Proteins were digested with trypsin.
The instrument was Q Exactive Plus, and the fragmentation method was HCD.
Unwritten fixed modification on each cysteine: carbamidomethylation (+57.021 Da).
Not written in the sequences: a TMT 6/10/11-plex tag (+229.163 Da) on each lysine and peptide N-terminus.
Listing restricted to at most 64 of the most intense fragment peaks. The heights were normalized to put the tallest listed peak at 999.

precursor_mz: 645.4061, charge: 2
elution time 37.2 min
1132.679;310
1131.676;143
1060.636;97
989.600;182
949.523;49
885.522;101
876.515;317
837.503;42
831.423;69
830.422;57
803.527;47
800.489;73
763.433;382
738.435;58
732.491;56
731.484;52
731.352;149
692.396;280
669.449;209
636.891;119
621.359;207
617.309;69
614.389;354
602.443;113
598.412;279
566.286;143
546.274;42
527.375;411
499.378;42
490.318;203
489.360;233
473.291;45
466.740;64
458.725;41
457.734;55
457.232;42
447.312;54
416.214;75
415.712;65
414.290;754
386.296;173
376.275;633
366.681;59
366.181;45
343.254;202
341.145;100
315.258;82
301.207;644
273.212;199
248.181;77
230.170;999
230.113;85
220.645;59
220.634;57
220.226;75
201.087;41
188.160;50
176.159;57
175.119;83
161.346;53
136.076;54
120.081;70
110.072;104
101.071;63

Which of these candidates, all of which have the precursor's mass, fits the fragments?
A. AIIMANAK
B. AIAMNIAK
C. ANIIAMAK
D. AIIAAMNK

D, AIIAAMNK. Looking at matched b and y ions, we get 8 for A, 6 for B, 4 for C and 13 for D.

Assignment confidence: 0.99
Assignments: 230.170 [intact tag] | 273.212 [a1+] | 301.207 [b1+] | 376.275 [y1+] | 386.296 [a2+] | 414.290 [b2+] | 473.291 [y2-NH3+] | 490.318 [y2+] | 499.378 [a3+] | 527.375 [b3+] | 598.412 [b4+] | 621.359 [y3+] | 636.891 [prec-NH3++] | 669.449 [b5+] | 692.396 [y4+] | 763.433 [y5+] | 800.489 [b6+] | 876.515 [y6+] | 989.600 [y7+]
Another precursor seems to contribute: SDNANVTQAAELIK/3 at m/z 644.70, with 489.360 [y2+] | 546.274 [b3+] | 602.443 [y3+] | 617.309 [b4+] | 731.352 [b5+] | 731.484 [y4+] | 830.422 [b6+]